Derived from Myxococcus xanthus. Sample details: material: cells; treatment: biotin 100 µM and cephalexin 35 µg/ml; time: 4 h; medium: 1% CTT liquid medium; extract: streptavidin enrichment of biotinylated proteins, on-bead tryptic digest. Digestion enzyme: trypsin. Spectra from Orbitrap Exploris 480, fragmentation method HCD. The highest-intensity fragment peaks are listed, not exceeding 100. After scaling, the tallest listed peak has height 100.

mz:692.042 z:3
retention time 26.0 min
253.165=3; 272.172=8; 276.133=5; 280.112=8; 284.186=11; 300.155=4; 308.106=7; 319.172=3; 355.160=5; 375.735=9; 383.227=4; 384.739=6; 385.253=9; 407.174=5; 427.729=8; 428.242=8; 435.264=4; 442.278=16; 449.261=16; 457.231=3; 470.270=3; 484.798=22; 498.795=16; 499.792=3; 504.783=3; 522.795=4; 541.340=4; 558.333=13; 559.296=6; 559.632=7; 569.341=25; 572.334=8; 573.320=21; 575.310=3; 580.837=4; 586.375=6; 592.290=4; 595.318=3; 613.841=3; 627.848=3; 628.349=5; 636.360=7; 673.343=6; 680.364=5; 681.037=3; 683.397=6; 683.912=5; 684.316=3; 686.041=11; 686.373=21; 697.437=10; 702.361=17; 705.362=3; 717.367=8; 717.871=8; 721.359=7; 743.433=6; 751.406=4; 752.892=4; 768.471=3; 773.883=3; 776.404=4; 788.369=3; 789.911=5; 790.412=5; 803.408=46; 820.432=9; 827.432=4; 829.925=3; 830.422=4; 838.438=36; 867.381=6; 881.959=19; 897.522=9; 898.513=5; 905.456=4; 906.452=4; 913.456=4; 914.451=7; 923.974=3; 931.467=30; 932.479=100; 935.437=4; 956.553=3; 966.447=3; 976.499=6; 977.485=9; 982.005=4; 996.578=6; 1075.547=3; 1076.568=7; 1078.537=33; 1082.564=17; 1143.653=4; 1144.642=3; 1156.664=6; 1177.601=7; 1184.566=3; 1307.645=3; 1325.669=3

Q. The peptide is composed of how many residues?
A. 18 residues.

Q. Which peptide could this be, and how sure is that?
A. IREAVKAEVFQTEMGPLR (confidence 99%)

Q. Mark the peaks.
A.
b2-NH3	253.165
FQ internal	276.133
EAV internal	300.155
b7-H2O^2+	375.735
b7^2+	384.739
y3	385.253
y4	442.278
b8^2+	449.261
y8-H2O^2+	457.231
b4	470.270
b9^2+	498.795
y15^3+	559.296
y15^3+ isotope	559.632
b5	569.341
b10^2+	572.334
y5	573.320
b11-NH3^2+	627.848
b11-NH3^2+ isotope	628.349
b11^2+	636.360
precursor-H2O^3+	686.041
precursor-NH3^3+	686.373
b6	697.437
y6	702.361
b13^2+	751.406
b7	768.471
y7	803.408
y15-NH3^2+	829.925
y15-NH3^2+ isotope	830.422
y15^2+	838.438
b8	897.522
y8-H2O	913.456
y8-NH3	914.451
y8	931.467
b9	996.578
y9	1078.537
b10	1143.653
y10	1177.601